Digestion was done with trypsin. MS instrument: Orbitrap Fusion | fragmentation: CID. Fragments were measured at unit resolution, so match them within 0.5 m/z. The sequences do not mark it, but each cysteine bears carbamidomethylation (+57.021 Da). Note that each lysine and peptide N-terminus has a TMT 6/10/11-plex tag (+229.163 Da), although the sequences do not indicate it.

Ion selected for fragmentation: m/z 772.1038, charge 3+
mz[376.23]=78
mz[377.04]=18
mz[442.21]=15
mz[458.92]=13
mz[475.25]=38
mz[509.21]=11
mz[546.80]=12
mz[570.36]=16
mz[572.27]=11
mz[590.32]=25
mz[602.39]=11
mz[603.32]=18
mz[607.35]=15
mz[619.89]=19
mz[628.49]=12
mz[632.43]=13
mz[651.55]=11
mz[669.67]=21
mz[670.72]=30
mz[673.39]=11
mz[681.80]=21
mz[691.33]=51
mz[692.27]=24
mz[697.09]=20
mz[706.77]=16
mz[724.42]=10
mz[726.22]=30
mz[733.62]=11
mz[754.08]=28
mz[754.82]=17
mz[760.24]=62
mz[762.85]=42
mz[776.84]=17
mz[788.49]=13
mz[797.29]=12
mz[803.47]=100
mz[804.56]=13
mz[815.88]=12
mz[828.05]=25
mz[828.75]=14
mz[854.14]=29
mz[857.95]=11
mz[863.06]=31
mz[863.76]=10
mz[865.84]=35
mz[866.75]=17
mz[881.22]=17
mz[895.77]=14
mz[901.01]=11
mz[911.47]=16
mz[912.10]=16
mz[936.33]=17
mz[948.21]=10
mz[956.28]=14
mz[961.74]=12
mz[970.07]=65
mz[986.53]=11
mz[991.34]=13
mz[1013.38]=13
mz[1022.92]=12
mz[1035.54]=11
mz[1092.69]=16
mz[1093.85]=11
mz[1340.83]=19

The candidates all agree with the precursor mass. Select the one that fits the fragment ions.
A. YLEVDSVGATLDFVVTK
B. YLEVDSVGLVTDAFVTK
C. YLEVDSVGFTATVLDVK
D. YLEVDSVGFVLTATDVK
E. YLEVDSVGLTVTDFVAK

Result: D, YLEVDSVGFVLTATDVK. b and y ions matched to peaks: 6 for A, 6 for B, 9 for C, 11 for D and 7 for E.

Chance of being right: 99%
Fragment ions:
376.23 → y1
377.04 → y1 isotope
475.25 → y2
546.80 → b8(2+)
572.27 → y3-18
590.32 → y3
607.35 → a3
691.33 → y4
692.27 → y4 isotope
733.62 → y12(2+)
776.84 → b12(2+)
803.47 → b13-18(2+)
863.06 → b14(2+)
911.47 → b15-18(2+)
936.33 → b6
961.74 → y16(2+)
970.07 → b16(2+)
1035.54 → b7